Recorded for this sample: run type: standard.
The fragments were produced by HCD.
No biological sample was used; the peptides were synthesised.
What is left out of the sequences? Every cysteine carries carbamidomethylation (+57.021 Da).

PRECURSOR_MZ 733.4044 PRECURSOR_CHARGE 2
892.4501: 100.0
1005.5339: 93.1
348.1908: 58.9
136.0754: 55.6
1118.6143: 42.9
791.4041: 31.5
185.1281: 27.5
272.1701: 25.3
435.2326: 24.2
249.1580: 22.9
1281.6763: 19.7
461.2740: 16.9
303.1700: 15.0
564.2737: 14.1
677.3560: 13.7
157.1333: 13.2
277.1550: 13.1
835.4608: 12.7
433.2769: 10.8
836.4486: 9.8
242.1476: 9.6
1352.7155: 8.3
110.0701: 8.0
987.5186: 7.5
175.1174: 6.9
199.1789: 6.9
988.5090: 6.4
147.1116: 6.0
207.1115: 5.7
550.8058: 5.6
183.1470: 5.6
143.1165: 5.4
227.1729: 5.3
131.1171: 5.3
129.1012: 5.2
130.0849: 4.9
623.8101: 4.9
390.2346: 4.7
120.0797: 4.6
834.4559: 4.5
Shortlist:
- IAYLLTNLEYPR, near certain, 99%
Modified residues: none; Elemental formula: C69H108N16O19; Precursor error: -2.3 ppm; Explained intensity: 86%; Backbone bonds with an ion: 11 of 11; Stretches of unproven order: none
What each peak is: 136.0754 (Y immonium), 157.1333 (a2), 175.1174 (y1), 185.1281 (b2), 199.1789 (internal-LL-CO), 227.1729 (internal-LL), 249.1580 (internal-YL-CO), 272.1701 (y2), 277.1550 (internal-YL), 348.1908 (b3), 390.2346 (internal-YLL), 433.2769 (a4), 435.2326 (y3), 461.2740 (b4), 550.8058 (y9-H2O(2+)), 564.2737 (y4), 677.3560 (y5), 791.4041 (y6), 892.4501 (y7), 987.5186 (y8-H2O), 988.5090 (y8-NH3), 1005.5339 (y8), 1118.6143 (y9), 1281.6763 (y10), 1352.7155 (y11)